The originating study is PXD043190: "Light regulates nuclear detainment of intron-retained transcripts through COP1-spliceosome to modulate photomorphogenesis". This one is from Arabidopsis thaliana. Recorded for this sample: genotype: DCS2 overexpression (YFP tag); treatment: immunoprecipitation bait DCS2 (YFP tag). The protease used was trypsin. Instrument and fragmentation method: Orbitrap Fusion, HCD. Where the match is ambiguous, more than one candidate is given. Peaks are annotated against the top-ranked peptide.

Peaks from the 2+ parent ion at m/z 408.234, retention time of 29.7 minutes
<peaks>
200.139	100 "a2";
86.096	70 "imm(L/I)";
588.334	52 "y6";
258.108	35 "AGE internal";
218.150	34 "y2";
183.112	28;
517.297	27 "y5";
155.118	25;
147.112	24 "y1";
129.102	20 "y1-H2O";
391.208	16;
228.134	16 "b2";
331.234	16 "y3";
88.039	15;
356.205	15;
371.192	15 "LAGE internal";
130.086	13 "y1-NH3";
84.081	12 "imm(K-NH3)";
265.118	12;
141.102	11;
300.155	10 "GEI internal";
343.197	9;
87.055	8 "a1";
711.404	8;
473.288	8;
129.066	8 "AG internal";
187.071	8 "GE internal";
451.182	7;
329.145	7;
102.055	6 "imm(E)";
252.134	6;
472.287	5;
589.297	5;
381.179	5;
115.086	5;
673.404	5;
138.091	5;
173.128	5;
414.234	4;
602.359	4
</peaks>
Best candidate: NLAGEIAK
Chance of being right: 0.99
Alternatives: none
Modified residues: none | Matched intensity: 70% | Cleavages seen: 5 of 7 | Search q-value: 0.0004 | Residues the ladder does not order: N1-L2, G4-E5